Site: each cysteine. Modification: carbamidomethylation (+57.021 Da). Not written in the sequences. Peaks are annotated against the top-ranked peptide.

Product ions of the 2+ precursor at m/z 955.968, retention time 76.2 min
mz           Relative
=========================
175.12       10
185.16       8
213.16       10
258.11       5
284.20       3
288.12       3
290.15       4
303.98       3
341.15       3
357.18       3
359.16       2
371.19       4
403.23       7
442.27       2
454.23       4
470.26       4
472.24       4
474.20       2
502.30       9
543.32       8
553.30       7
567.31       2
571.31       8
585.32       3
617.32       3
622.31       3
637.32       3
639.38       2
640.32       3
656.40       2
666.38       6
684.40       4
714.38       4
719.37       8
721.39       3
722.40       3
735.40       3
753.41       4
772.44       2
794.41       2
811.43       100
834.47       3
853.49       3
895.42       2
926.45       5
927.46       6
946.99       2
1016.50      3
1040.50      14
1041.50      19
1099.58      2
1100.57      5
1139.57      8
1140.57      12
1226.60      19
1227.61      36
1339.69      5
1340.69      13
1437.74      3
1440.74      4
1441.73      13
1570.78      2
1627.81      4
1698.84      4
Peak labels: 175.12 = y(1); 543.32 = y(5); 1016.50 = y(10); 1340.69 = y(14); 1437.74 = y(15); 719.37 = y(15) 2+; 474.20 = b(5); 895.42 = b(10)
Top hit: MLGGDPGGPLGTAEDPLASR
Match confidence: 0.90
Close rivals: none in contention
PTMs: none | Elemental formula: C80H131N23O29S | Theoretical neutral mass: 1909.9204 Da | Backbone bonds with an ion: 5 of 19 | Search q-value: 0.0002 | Precursor neutral mass: 1909.921 Da | Stretches of unproven order: M1-D5, G7-L10, G11-D15, P16-S19
Likely co-fragmented peptide: VLAGETLSVNDPPDVLDR [z=2] - 213.16 = b(2); 284.20 = b(3); 290.15 = y(2); 403.23 = y(3); 470.26 = b(5); 502.30 = y(4); 571.31 = b(6); 617.32 = y(5); 714.38 = y(6); 811.43 = y(7); 926.45 = y(8); 1040.50 = y(9); 1139.57 = y(10); 1226.60 = y(11); 1440.74 = y(13)

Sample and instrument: In terms of species, the sample is from Bos taurus. Recorded for this sample: material: testes parenchyma. The protein sample was treated with trypsin for digestion. Acquisition: HCD on Q Exactive.